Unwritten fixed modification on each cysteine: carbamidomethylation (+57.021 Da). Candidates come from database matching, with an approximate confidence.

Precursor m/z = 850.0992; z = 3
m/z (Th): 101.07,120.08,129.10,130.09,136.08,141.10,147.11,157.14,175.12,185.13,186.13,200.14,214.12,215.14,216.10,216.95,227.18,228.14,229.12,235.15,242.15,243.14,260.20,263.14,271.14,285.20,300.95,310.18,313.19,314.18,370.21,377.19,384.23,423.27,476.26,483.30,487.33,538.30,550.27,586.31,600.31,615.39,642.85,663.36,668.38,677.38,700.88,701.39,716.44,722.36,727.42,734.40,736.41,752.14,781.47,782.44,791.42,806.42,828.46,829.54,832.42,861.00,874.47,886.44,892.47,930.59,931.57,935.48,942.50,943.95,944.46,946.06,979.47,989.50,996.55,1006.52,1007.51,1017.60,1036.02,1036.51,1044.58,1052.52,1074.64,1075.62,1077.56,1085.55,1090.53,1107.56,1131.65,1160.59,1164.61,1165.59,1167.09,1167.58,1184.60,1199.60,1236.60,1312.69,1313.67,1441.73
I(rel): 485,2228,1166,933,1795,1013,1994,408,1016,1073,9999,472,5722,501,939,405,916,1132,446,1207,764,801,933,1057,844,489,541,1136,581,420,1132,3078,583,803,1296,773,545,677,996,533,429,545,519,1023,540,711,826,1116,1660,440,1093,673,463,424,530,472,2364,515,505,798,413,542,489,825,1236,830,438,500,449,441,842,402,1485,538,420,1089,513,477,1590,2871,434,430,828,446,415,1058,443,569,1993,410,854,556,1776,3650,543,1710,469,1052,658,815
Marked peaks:
y1: 175.12
y4: 550.27
y5: 663.36
y6: 734.40
y7: 791.42
y8: 892.47
y9: 1006.52
y10: 1107.56
y11: 1236.60
b2: 228.14
b6: 677.38
b9: 1052.52
b10: 1199.60
b10^2+: 600.31
b11: 1312.69
b12: 1441.73
y7-CH4SO: 727.42
y10-NH3: 1090.53
a2: 200.14
imm. Q: 101.07
imm. F: 120.08
imm. Y: 136.08
Best match: LNLQAHPYDFIETNTGAIDM[Oxidation]IR
Chance of being right: 99%
Modifications: oxidation on M20
Molecular formula: C112H174N30O36S
Monoisotopic mass: 2547.2428 Da
Precursor error: +12.9 ppm
Cleavages seen: 13 of 21
Organism: Brochothrix thermosphacta
Order taken from the database: L1-N2, L3-H6, P7-D9, D19-I21

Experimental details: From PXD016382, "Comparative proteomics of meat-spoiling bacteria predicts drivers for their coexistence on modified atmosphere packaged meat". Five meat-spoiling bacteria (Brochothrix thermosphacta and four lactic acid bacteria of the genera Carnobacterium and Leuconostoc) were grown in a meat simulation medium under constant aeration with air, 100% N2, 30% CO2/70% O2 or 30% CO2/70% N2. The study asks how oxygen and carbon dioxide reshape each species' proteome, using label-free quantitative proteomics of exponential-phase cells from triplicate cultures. Sample details: material: bacterial cells; medium: meat simulation medium; time: exponential growth phase. Proteins were cut into peptides with trypsin. Tandem mass spectra were obtained on Q Exactive HF-X by means of HCD fragmentation.